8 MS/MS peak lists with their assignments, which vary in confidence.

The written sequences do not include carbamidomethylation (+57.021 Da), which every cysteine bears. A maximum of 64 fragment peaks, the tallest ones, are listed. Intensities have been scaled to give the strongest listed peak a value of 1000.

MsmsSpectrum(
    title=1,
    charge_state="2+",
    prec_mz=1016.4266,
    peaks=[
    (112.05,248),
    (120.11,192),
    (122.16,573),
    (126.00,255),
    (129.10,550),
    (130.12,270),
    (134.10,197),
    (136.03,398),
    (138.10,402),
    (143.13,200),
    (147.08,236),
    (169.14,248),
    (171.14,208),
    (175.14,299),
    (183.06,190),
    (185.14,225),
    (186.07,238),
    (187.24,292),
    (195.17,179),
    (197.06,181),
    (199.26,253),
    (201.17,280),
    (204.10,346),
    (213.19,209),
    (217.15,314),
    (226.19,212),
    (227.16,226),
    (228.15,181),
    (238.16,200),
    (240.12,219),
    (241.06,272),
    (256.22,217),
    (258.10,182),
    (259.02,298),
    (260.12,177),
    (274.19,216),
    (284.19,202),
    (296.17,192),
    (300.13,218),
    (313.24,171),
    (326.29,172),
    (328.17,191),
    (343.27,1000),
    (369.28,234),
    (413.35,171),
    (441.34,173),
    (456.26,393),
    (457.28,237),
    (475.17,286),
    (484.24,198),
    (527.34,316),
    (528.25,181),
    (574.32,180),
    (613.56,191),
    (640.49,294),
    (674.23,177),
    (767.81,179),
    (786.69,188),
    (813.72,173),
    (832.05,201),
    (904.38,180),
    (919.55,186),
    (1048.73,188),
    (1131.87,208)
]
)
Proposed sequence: SEEEVES[+79.9663]DDEYLALPAR
Confidence: 0.98
Explained peaks:
| m/z | ion |
|---|---|
| 136.03 | immonium Y |
| 175.14 | y1+ |
| 217.15 | b2+ |
| 328.17 | b3-H2O+ |
| 343.27 | y3+ |
| 456.26 | y4+ |
| 475.17 | b4+ |
| 527.34 | y5+ |
| 574.32 | b5+ |
| 640.49 | y6+ |

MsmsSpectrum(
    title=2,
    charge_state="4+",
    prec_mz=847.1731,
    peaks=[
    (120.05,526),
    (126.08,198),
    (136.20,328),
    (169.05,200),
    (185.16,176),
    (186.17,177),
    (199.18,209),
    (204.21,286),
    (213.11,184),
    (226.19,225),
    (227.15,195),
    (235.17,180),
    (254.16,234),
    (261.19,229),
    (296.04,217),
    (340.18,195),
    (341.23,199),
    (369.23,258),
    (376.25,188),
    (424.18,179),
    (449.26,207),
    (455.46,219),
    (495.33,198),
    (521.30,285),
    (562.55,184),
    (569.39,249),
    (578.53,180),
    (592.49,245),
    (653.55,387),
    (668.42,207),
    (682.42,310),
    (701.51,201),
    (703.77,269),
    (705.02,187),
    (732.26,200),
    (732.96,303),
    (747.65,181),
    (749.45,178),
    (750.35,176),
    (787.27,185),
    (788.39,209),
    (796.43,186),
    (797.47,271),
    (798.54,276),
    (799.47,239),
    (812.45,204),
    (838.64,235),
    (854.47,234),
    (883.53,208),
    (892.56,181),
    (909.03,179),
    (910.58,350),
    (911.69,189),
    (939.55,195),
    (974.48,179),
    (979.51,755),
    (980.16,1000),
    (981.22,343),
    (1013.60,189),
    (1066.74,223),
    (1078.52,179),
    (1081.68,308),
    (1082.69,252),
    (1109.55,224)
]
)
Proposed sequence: no reliable match

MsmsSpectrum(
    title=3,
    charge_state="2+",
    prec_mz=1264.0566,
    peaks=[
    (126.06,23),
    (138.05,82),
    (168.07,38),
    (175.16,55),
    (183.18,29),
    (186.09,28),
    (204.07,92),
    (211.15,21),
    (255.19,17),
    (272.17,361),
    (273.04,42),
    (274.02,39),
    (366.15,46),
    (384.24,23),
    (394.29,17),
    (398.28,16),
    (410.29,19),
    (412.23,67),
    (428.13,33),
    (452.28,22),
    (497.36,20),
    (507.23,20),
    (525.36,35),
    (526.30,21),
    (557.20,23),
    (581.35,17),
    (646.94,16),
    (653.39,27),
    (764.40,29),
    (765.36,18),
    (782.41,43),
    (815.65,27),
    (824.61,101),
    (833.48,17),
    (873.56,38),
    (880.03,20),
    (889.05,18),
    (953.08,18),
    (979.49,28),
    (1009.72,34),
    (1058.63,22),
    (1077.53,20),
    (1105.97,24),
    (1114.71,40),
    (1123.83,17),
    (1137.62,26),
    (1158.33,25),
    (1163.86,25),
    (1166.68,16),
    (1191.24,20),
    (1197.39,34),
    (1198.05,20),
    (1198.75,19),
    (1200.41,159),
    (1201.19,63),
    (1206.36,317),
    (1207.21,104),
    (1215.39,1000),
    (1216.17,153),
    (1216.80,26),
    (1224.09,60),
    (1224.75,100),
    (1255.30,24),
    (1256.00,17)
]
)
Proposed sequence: GGSPIIQEPEEPSEHREESS[+79.9663]PR
Confidence: 0.90
Close rivals: GGSPIIQEPEEPSEHREES[+79.9663]SPR 0.05
The site of the modification is ambiguous.
Explained peaks for the leading candidate:
| m/z | ion |
|---|---|
| 175.16 | y1+ |
| 272.17 | y2+ |
| 384.24 | a5+ |
| 412.23 | b5+ |
| 428.13 | y4-H3PO4+ |
| 525.36 | b6+ |
| 557.20 | y5-H3PO4+ |
| 653.39 | b7+ |
| 764.40 | b8-H2O+ |
| 782.41 | b8+ |
| 824.61 | y14-H3PO4++ or y13++ |
| 873.56 | y14++ |
| 979.49 | y8-H3PO4+ |
| 1058.63 | y17++ |
| 1077.53 | y8+ |
| 1137.62 | b11+ |
| 1206.36 | y9+ |
| 1215.39 | precursor-H3PO4++ |

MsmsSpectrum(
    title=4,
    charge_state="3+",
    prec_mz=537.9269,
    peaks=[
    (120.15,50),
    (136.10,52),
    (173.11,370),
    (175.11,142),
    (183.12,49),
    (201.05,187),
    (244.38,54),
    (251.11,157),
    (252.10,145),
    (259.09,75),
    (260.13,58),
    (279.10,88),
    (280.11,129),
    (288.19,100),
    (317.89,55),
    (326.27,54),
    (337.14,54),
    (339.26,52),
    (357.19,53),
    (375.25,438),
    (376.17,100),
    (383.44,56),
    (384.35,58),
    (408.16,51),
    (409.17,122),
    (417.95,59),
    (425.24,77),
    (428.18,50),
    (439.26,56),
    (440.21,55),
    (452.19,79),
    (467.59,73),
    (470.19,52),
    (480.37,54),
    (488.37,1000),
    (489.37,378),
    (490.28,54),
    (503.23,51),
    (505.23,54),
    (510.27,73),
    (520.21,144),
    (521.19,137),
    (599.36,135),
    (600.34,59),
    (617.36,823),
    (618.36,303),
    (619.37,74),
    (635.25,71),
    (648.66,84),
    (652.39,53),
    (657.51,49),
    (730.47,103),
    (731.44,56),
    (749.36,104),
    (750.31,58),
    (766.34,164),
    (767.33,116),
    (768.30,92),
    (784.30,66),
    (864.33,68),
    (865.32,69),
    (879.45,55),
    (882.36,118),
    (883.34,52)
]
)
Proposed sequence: SLSS[+79.9663]PTDNLELSLR
Confidence: 0.70
Close rivals: SLS[+79.9663]SPTDNLELSLR 0.20; SLSSPT[+79.9663]DNLELSLR 0.05
The site of the modification is ambiguous.
Explained peaks for the leading candidate:
| m/z | ion |
|---|---|
| 173.11 | a2+ |
| 175.11 | y1+ |
| 183.12 | b2-H2O+ |
| 201.05 | b2+ |
| 288.19 | y2+ or b3+ |
| 375.25 | y3+ |
| 376.17 | y3+ iso1 |
| 480.37 | y8++ |
| 488.37 | y4+ |
| 489.37 | y4+ iso1 |
| 599.36 | y5-H2O+ |
| 617.36 | y5+ |
| 618.36 | y5+ iso1 |
| 635.25 | b6-H2O+ |
| 657.51 | y12-H3PO4++ |
| 730.47 | y6+ |
| 731.44 | y6+ iso1 |
| 784.30 | b8-H3PO4+ |
| 864.33 | b8-H2O+ |
| 865.32 | b8-NH3+ |
| 882.36 | b8+ |
| 883.34 | b8+ iso1 |

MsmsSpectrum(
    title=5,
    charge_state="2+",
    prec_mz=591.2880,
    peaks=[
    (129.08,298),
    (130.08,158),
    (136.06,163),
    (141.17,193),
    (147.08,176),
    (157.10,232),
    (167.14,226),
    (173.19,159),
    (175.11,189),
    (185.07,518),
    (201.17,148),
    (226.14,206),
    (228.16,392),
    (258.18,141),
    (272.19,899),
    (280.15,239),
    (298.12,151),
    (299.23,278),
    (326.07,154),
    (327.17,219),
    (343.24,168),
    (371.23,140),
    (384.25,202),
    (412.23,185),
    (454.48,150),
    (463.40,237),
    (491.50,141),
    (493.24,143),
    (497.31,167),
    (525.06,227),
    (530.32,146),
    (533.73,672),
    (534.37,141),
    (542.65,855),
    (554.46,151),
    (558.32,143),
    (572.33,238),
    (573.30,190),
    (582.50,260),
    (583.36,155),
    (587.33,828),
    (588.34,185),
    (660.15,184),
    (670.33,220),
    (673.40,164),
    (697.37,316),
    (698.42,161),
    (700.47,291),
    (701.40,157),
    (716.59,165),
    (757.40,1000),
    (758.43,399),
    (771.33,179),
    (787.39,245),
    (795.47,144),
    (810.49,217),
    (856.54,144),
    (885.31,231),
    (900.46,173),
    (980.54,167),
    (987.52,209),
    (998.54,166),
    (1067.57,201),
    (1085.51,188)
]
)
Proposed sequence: TGS[+79.9663]VGIGNLQR
Confidence: 0.50
Close rivals: T[+79.9663]GSVGIGNLQR 0.50
The site of the modification is ambiguous.
Explained peaks for the leading candidate:
| m/z | ion |
|---|---|
| 141.17 | b2-H2O+ |
| 157.10 | y1-H2O+ |
| 175.11 | y1+ |
| 228.16 | b3-H3PO4+ |
| 298.12 | a3+ |
| 326.07 | b3+ |
| 327.17 | b4-H3PO4+ |
| 384.25 | b5-H3PO4+ |
| 497.31 | b6-H3PO4+ |
| 530.32 | y4+ |
| 542.65 | precursor-H3PO4++ |
| 582.50 | precursor-H2O++ |
| 587.33 | y5+ |
| 588.34 | y5+ iso1 |
| 700.47 | y6+ |
| 701.40 | y6+ iso1 |
| 757.40 | y7+ |
| 758.43 | y7+ iso1 |
| 856.54 | y8+ |

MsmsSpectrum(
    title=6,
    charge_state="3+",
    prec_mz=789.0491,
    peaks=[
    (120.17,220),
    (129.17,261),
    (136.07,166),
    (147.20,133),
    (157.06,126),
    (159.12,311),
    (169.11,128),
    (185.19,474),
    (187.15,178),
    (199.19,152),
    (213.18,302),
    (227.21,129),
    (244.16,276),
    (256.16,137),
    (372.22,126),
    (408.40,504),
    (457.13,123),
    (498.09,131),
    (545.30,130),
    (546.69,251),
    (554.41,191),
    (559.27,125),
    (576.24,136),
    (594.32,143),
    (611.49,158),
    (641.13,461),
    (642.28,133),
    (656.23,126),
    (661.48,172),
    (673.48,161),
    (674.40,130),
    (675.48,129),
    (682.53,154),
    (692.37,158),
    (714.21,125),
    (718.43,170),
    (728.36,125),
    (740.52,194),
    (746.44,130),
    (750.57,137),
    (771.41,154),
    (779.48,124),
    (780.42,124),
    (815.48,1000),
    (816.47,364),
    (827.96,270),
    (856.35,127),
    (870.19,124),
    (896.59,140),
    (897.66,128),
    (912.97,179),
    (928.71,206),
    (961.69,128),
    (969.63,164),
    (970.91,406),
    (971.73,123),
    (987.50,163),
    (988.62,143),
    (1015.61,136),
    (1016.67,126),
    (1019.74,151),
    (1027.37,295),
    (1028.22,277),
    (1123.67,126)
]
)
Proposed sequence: GDGGSTTGLSAT[+79.9663]PPASLPGSLTNVK
Confidence: 0.85
Close rivals: GDGGSTTGLS[+79.9663]ATPPASLPGSLTNVK 0.05
The site of the modification is ambiguous.
Explained peaks for the leading candidate:
| m/z | ion |
|---|---|
| 129.17 | y1-H2O+ |
| 147.20 | y1+ |
| 408.40 | y8++ |
| 457.13 | b6-H2O+ |
| 576.24 | b7+ |
| 641.13 | y13++ |
| 661.48 | y6+ |
| 682.53 | y14-H3PO4++ |
| 718.43 | y7+ |
| 728.36 | b9-H2O+ |
| 746.44 | b9+ |
| 815.48 | y8+ |
| 816.47 | y8+ iso1 |
| 896.59 | b20++ |
| 928.71 | y9+ |
| 987.50 | b12-H3PO4+ or y20-H2O++ |
| 1015.61 | y10+ |
| 1019.74 | y22-H3PO4++ |

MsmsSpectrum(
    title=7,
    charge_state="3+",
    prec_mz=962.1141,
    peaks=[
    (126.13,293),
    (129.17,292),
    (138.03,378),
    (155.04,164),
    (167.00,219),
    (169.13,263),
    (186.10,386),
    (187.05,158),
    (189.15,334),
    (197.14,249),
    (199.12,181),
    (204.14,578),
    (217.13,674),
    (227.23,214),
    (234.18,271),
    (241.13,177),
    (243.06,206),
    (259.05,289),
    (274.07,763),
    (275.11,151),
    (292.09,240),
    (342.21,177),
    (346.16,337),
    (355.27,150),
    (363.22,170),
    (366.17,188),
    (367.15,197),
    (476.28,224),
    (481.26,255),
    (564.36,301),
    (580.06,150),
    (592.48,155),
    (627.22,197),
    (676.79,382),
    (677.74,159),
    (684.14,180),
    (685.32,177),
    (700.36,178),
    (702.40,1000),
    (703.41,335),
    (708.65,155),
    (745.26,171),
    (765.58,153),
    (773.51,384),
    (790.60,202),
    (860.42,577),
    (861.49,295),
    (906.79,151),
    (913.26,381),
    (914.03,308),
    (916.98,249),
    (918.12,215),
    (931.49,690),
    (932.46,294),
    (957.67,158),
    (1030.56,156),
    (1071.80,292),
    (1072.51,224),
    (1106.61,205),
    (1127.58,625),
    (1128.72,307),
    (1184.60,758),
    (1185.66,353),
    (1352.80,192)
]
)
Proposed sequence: SEEETS[+79.9663]PLVTHQNPAGPVASAPELESK
Confidence: 0.80
Close rivals: SEEET[+79.9663]SPLVTHQNPAGPVASAPELESK 0.15
The site of the modification is ambiguous.
Explained peaks for the leading candidate:
| m/z | ion |
|---|---|
| 129.17 | y1-H2O+ |
| 189.15 | a2+ |
| 199.12 | b2-H2O+ |
| 217.13 | b2+ |
| 234.18 | y2+ |
| 346.16 | b3+ |
| 363.22 | y3+ |
| 476.28 | y4+ |
| 564.36 | y11++ |
| 676.79 | y14++ |
| 702.40 | y6+ |
| 703.41 | y6+ iso1 |
| 773.51 | y7+ |
| 860.42 | y8+ |
| 861.49 | y8+ iso1 |
| 916.98 | y18++ |
| 931.49 | y9+ |
| 932.46 | y9+ iso1 |
| 957.67 | y19-H2O++ |
| 1030.56 | y10+ |
| 1071.80 | y21++ |
| 1127.58 | y11+ |
| 1128.72 | y11+ iso1 |
| 1184.60 | y12+ |
| 1185.66 | y12+ iso1 |
| 1352.80 | y14+ |

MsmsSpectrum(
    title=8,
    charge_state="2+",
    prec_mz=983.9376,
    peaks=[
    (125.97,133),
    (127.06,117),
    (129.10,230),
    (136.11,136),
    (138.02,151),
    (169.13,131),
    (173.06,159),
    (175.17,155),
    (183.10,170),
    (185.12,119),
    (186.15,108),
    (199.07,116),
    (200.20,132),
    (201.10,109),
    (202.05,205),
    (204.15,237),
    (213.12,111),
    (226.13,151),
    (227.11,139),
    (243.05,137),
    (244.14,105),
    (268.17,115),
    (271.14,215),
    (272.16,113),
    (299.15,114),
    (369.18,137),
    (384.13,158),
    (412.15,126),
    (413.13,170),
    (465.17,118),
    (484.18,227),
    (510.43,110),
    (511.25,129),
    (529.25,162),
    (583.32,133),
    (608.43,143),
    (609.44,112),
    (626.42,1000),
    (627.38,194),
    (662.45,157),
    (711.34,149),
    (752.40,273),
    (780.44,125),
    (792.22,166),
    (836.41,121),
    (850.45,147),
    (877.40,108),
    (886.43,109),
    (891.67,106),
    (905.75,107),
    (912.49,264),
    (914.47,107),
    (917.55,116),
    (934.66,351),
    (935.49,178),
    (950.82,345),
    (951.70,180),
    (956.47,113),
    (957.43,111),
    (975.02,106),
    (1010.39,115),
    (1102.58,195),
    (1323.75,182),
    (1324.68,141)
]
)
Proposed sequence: unassigned

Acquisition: Biological source: Homo sapiens. Instrument: Orbitrap Fusion Lumos. Fragment masses are of low resolution, good to about 0.5 m/z.